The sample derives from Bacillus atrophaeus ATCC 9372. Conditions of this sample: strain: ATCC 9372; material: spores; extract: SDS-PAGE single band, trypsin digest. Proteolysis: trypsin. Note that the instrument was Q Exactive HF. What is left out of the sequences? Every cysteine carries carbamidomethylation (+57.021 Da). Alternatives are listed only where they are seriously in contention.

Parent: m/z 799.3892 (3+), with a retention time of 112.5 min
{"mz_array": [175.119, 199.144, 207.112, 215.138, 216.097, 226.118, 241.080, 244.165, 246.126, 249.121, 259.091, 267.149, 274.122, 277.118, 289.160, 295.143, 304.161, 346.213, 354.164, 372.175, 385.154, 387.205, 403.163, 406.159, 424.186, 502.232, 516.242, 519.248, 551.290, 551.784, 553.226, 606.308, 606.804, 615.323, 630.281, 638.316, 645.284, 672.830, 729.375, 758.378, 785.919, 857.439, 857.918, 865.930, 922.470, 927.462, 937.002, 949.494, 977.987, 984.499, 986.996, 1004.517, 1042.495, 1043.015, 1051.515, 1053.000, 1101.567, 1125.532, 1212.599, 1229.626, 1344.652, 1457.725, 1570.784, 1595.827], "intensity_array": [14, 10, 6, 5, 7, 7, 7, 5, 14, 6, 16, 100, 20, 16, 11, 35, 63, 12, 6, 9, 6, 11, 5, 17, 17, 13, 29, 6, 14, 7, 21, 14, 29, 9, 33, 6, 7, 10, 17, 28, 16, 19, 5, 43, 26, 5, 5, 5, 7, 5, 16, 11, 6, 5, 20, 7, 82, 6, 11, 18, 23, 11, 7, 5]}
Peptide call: FFEEICLLDQPFVKNPDER
Confidence in the match: 0.99
Elemental formula: C109H162N26O33S; Bond coverage: 16 of 18; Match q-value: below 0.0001; Source protein: Elongation factor Ts (tsf, A0ABM5LWE4); Protein positions: 234-252; Protein's organism: Bacillus atrophaeus; Neutral mass: 2395.146 Da; Order taken from the database: P16-D17
Matched peaks:
175.119,y1+
226.118,QP internal
241.080,EE-H2O internal
246.126,IC-CO internal
249.121,FE-CO internal
259.091,EE internal
267.149,a2+
274.122,IC internal
277.118,FE internal
295.143,b2+
304.161,y2+
354.164,EEI-H2O internal
372.175,EEI internal
385.154,EIC-H2O internal
387.205,ICL internal
403.163,EIC internal
406.159,FEE internal
424.186,b3+
502.232,CLLD internal
516.242,y4+
519.248,FEEI internal
551.290,y9++
553.226,b4+
606.308,y10-H2O++
606.804,y10-NH3++
615.323,y10++
630.281,y5+
672.830,y11++
729.375,y12++
758.378,y6+
785.919,y13++
857.439,y7+
865.930,y14++
922.470,y15++
977.987,y16-H2O++
986.996,y16++
1004.517,y8+
1051.515,y17++
1101.567,y9+
1212.599,y10-NH3+
1229.626,y10+
1344.652,y11+
1457.725,y12+